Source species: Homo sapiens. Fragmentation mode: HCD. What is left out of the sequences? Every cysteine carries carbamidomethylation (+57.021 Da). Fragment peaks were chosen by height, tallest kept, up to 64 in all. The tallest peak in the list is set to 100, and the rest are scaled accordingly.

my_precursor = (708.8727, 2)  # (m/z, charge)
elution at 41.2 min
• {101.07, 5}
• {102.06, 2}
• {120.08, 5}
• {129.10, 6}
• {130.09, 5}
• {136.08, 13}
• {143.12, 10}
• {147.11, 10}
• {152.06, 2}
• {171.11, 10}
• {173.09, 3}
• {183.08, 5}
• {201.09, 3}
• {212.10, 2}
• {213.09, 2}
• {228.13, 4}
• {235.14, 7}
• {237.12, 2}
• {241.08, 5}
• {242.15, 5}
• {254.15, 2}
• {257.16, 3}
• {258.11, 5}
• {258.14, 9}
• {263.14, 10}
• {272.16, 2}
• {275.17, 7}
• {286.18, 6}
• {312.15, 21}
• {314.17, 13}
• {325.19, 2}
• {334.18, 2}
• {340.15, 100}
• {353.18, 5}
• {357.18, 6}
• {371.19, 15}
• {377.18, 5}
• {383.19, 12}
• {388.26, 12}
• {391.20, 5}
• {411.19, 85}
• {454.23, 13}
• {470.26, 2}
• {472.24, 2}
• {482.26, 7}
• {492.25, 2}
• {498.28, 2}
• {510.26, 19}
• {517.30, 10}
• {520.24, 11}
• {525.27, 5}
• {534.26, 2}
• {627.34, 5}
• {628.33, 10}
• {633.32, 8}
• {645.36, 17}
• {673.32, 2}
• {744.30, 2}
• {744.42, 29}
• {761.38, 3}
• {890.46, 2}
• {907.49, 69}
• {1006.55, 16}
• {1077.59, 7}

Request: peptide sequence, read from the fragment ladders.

The neutral mass of the precursor (m/z 708.8727, 2+) is 1415.731 Da.

Start at 19.018 (water plus a proton) and follow the y series from the C-terminus:
y1 147.11: +128.09 = K
y2 275.17: +128.06 = Q
y3 388.26: +113.09 = L/I
y4 517.30: +129.04 = E
y5 645.36: +128.06 = Q
y6 744.42: +99.06 = V
y7 907.49: +163.07 = Y
y8 1006.55: +99.06 = V
y9 1077.59: +71.04 = A
End of the y ladder to MH+: 339.15 = a gap of unknown composition

Series: b; read from: N-terminus; start: a proton (1.007):
b 241.08: +240.07 = a gap of unknown composition
b 340.15: +99.07 = V
b 411.19: +71.04 = A
b 510.26: +99.07 = V
b 673.32: +163.06 = Y

That gives <240.07>VAVYVQELQK; these steps do not settle the rest. I and L are not distinguished.

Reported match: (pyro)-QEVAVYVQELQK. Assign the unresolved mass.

Gap 240.07 -> (pyro)-QE (240.075)
Calculated mass 1415.730 Da; observed 1415.731 Da.

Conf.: 99%
Identified fragments: 147.11: y1; 275.17: y2; 388.26: y3; 517.30: y4; 645.36: y5; 744.42: y6; 907.49: y7; 1006.55: y8; 1077.59: y9; 241.08: b2; 340.15: b3; 411.19: b4; 510.26: b5; 673.32: b6; 129.10: y1-H2O; 130.09: y1-NH3; 257.16: y2-H2O; 258.14: y2-NH3; 627.34: y5-H2O; 628.33: y5-NH3; 890.46: y7-NH3; 213.09: a2; 312.15: a3; 383.19: a4; 482.26: a5; 143.12: int. VA-CO; 171.11: int. VA; 228.13: int. VQ; 235.14: int. VY-CO; 242.15: int. LQ; 258.11: int. QE; 263.14: int. VY; 334.18: int. AVY; 353.18: int. QEL-H2O; 357.18: int. VQE; 371.19: int. QEL; 391.20: int. YVQ; 470.26: int. VQEL; 520.24: int. YVQE; 101.07: imm. Q; 102.06: imm. E; 136.08: imm. Y